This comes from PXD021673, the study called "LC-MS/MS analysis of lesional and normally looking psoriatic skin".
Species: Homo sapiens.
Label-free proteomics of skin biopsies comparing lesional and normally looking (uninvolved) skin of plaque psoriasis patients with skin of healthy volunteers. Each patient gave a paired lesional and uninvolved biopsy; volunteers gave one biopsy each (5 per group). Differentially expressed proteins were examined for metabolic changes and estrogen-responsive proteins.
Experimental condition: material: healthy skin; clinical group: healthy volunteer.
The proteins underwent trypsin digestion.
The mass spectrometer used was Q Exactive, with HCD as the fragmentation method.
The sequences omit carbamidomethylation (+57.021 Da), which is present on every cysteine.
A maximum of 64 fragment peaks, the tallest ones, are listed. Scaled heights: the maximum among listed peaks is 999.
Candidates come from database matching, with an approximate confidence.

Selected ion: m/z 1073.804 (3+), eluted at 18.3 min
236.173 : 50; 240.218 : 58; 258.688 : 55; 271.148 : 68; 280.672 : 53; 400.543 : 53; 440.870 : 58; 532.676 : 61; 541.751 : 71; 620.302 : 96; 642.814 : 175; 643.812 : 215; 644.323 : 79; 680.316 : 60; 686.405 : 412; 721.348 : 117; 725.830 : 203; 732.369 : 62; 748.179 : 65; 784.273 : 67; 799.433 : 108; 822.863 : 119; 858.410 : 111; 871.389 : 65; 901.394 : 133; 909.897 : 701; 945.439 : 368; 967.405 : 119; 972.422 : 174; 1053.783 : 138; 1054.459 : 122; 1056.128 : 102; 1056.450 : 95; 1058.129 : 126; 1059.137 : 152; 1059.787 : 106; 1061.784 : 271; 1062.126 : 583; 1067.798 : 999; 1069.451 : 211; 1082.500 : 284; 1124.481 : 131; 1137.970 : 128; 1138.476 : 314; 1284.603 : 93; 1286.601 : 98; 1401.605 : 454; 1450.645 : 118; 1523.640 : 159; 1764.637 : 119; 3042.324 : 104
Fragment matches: 271.15 (b(3)), 541.75 (y(9)++), 620.30 (y(5)), 680.32 (b(7)), 721.35 (y(6)), 725.83 (y(13)++), 822.86 (y(15)++), 858.41 (y(7)), 901.39 (y(17)-NH3++), 909.90 (y(17)++), 945.44 (y(8)), 967.41 (y(18)++), 972.42 (b(9)), 1067.80 (p-H2O+++), 1069.45 (b(21)++), 1082.50 (y(9)), 1124.48 (y(21)++), 1137.97 (b(22)++), 1138.48 (b(22)++ isotope), 1286.60 (b(12)), 1401.61 (b(13)), 1450.65 (y(13))
Leading candidate: GGRQGSHYEQSVDSSGHSGSHHSHTTSQER
Match probability: 90%
Matched intensity: 57%
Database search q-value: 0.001
Protein: Filaggrin (FLG, P20930)
Species: Homo sapiens
Measured neutral mass: 3218.390 Da